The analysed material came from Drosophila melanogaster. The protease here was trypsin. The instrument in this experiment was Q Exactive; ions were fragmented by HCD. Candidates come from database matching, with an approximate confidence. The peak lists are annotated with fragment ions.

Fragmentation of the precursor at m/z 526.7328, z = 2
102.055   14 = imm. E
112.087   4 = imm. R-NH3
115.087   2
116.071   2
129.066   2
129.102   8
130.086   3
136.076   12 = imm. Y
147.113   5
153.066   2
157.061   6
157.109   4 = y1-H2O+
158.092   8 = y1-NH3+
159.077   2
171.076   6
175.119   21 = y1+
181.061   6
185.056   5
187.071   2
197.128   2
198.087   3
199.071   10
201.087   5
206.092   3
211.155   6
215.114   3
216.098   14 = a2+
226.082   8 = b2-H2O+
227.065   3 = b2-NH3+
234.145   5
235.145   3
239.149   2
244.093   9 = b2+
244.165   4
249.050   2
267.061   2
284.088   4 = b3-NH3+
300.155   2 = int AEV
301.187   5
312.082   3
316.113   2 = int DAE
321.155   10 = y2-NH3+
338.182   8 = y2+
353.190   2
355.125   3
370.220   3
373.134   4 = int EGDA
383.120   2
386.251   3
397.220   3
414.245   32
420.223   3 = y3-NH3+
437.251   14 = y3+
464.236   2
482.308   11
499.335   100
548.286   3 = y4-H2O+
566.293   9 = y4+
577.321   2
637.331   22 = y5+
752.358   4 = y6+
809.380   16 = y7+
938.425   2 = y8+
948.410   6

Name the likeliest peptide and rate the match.
NEGDAEVYR (0.90)